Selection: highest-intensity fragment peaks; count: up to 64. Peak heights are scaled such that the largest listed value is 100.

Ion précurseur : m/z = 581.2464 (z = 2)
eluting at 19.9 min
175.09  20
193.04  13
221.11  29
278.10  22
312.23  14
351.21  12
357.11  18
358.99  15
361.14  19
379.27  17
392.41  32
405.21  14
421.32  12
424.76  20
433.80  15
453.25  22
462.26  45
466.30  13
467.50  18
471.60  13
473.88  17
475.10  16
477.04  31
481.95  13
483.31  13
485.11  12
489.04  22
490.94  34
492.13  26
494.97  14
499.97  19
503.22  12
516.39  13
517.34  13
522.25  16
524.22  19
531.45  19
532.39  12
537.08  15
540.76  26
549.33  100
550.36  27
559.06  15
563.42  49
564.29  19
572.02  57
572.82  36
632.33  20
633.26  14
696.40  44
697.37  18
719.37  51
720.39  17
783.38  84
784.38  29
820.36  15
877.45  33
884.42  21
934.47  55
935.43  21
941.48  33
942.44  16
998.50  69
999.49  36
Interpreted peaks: 175.09 -> y1 +R, 405.21 -> y3 +TE, 549.33 -> y5 +GS, 696.40 -> y6 +M[+15.9949], 783.38 -> y7 +S, 392.41 -> y7 2+, 884.42 -> y8 +T, 941.48 -> y9 +G, 998.50 -> y10 +G, 499.97 -> y10 2+, 221.11 -> b2 +YG, 278.10 -> b3 +G, 379.27 -> b4 +T, 466.30 -> b5 +S, 361.14 -> b4-H2O, 351.21 -> a4, 572.02 -> precursor-H2O 2+, 550.36 -> y5 13C, 697.37 -> y6 13C, 784.38 -> y7 13C, 942.44 -> y9 13C, 999.49 -> y10 13C
Call: YGGTSM[+15.9949]GSTER
ID confidence: almost certain, 99%
Alternatives: none close
Formula: C45H72N14O20S; Calculated monoisotopic mass: 1160.4768 Da; Precursor error: +1.2 ppm; Share of listed intensity explained: 45%; Measured neutral mass: 1160.478 Da

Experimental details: Conditions of this sample: organism: enrichment culture (Acetobacterium wieringae and Comamonas sp.); material: cells; medium: H2/bicarbonate minimal medium; treatment: no isoprene; time: 10 days. The proteins underwent trypsin digestion. Peptides were fragmented with HCD and the spectra were recorded on Orbitrap Fusion Lumos. Expect fragment mass errors of up to 0.5 m/z.